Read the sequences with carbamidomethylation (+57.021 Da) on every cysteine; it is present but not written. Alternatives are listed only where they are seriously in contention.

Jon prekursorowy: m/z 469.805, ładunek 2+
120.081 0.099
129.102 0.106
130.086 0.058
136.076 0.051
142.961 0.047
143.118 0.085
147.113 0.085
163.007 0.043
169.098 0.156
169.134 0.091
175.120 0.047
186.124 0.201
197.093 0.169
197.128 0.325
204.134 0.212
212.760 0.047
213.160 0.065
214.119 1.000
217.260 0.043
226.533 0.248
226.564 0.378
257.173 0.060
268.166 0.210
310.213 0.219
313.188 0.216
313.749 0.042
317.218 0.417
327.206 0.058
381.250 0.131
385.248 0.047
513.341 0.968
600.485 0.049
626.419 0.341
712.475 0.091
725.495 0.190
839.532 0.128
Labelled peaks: 147.113 y1, 204.134 y2, 317.218 y3, 513.341 y5, 257.173 y5^2+, 626.419 y6, 725.495 y7, 839.532 y8, 214.119 b2, 313.188 b3, 129.102 y1-H2O, 130.086 y1-NH3, 197.093 b2-NH3, 186.124 a2, 169.134 int. PV-CO, 197.128 int. PV, 213.160 int. VI, 310.213 int. VIP
Suggested sequence: VNVIPVIGK, probability 99%
Elemental formula: C44H79N11O11
Calculated mass: 937.5961 Da
Share of listed intensity explained: 72%
Bonds covered: 7 of 8
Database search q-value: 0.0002
Stretches of unproven order: P5-V6

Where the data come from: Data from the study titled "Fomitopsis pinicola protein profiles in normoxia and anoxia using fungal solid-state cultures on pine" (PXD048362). The sample was sourced from Fomitopsis pinicola. Proteins were proteolysed with trypsin. Instrument = Orbitrap Exploris 480.